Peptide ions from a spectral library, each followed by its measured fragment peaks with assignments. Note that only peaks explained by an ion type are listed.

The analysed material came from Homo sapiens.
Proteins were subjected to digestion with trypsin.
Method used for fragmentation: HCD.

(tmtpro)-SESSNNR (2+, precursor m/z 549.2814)
- 112.087/11% "immonium R-NH3"
- 158.092/13% "y1-NH3"
- 175.119/100% "y1"
- 392.247/9% "b1"
- 473.214/6% "y4-NH3"
- 490.240/5% "y4"
- 521.290/21% "b2"
- 540.277/6% "p-H2O 2+"
- 577.272/42% "y5"
- 590.312/8% "b3-H2O"
- 608.322/34% "b3"
Probability: 0.95

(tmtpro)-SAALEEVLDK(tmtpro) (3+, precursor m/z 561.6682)
- 201.123/7% "internal EV-CO"
- 229.119/5% "internal EV"
- 231.098/4% "internal EE-CO"
- 241.082/11% "internal EE-H2O"
- 243.134/12% "internal LE"
- 259.092/18% "internal EE"
- 305.216/12% "tag ion"
- 392.250/8% "b1"
- 451.322/57% "y1"
- 463.286/15% "b2"
- 506.327/6% "a3"
- 534.323/100% "b3"
- 566.349/84% "y2"
- 619.414/7% "a4"
- 647.407/81% "b4"
- 679.433/48% "y3"
- 748.454/6% "a5"
- 776.450/63% "b5"
- 877.497/7% "a6"
- 905.492/69% "b6"
- 1004.560/5% "b7"
Probability: 0.99

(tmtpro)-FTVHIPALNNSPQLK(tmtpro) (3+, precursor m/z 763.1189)
- 110.071/100% "immonium H"
- 141.102/8% "internal PA-CO"
- 169.097/23% "internal PA"
- 226.118/10% "internal PQ"
- 282.181/9% "internal IPA"
- 305.215/9% "tag ion"
- 395.233/46% "b4 2+"
- 395.262/6% "y4 2+"
- 396.227/8% "internal PALN"
- 451.320/44% "y1"
- 451.775/11% "b5 2+"
- 452.280/16% "b1"
- 510.265/5% "internal PALNN"
- 535.321/4% "b2-H2O"
- 535.819/6% "b7 2+"
- 553.330/24% "b2"
- 564.404/29% "y2"
- 624.404/10% "a3"
- 634.389/14% "b3-H2O"
- 652.398/80% "b3"
- 675.438/6% "y3-NH3"
- 692.462/9% "y3"
- 761.462/19% "a4"
- 789.457/51% "b4"
- 874.547/8% "a5"
- 876.548/11% "y5"
- 902.540/22% "b5"
- 990.590/4% "y6"
Probability: 0.99

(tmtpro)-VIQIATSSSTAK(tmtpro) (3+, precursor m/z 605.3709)
- 155.081/3% "internal AT-H2O"
- 171.076/8% "internal TS-H2O"
- 173.092/5% "internal AT"
- 189.087/3% "internal TS"
- 242.150/4% "internal IQ"
- 305.216/4% "tag ion"
- 376.290/5% "a1"
- 404.284/27% "b1"
- 451.321/36% "y1"
- 517.368/35% "b2"
- 522.358/31% "y2"
- 617.431/4% "a3"
- 623.405/18% "y3"
- 645.426/100% "b3"
- 710.438/13% "y4"
- 730.514/3% "a4"
- 758.510/25% "b4"
- 797.470/9% "y5"
- 829.547/15% "b5"
- 884.500/4% "y6"
- 930.594/3% "b6"
- 985.547/4% "y7"
Probability: 0.99

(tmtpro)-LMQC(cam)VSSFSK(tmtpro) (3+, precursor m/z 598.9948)
- 120.081/81% "immonium F"
- 305.215/43% "tag ion"
- 418.299/49% "b1"
- 451.320/100% "y1"
- 538.352/41% "y2"
- 549.339/34% "b2"
- 677.395/31% "b3"
- 685.421/10% "y3"
- 772.450/8% "y4"
- 809.432/8% "a4"
- 837.427/20% "b4"
- 859.482/14% "y5"
Probability: 0.99

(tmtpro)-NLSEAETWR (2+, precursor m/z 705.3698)
- 158.092/17% "y1-NH3"
- 159.091/52% "immonium W"
- 175.119/100% "y1"
- 344.171/31% "y2-NH3"
- 361.198/22% "y2"
- 419.259/32% "b1"
- 445.219/13% "y3-NH3"
- 462.246/62% "y3"
- 532.343/19% "b2"
- 619.374/23% "b3"
- 662.324/68% "y5"
- 696.859/11% "p-NH3 2+"
- 748.417/40% "b4"
- 791.365/11% "y6"
- 819.453/33% "b5"
- 878.398/24% "y7"
- 948.496/38% "b6"
- 991.481/25% "y8"
- 1049.542/21% "b7"
Probability: 0.99